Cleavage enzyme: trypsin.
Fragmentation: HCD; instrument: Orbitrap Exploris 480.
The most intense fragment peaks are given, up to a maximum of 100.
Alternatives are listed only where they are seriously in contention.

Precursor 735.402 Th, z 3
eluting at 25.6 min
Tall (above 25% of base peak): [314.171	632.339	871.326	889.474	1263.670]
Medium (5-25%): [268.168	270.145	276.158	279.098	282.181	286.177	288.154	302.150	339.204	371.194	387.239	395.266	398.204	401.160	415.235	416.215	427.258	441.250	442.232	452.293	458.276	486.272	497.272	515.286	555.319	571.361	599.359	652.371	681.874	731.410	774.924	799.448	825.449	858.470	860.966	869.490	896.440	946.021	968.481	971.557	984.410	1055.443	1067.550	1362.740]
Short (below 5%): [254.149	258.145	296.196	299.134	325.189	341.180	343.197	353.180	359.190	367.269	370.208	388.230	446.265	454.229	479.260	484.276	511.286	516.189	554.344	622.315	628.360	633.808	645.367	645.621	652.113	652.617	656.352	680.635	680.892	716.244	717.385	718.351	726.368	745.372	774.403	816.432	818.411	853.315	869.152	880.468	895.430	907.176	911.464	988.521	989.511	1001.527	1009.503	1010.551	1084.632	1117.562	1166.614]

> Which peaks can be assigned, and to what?
276.16 is y2; 446.27 is y4; 288.15 is y5^2; 774.40 is y7; 911.46 is y8; 968.48 is y9; 1067.55 is y10; 1166.61 is y11; 1263.67 is y12; 632.34 is y12^2; 1362.74 is y13; 681.87 is y13^2; 731.41 is y14^2; 774.92 is y15^2; 825.45 is y16^2; 860.97 is y17^2; 889.47 is y18^2; 946.02 is y19^2; 1010.55 is y20^2; 314.17 is b3; 427.26 is b4; 484.28 is b5; 555.32 is b6; 656.35 is b7; 258.15 is y2-H2O; 816.43 is y16-H2O^2; 880.47 is y18-H2O^2; 1001.53 is y20-H2O^2; 286.18 is a3; 296.20 is int. VVP; 343.20 is int. LGAT; 359.19 is int. ATSV; 371.19 is int. ELGA; 395.27 is int. VVPV

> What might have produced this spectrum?
ALELGATSVVPVVGHQAEAVEK, probability 99%
Probable co-eluting peptide: FGPIAIPEEDGGMH [z=2] - 302.15 is b3; 401.16 is y4; 415.24 is b4; 486.27 is b5; 516.19 is y5; 599.36 is b6; 871.33 is y8; 984.41 is y9; 1055.44 is y10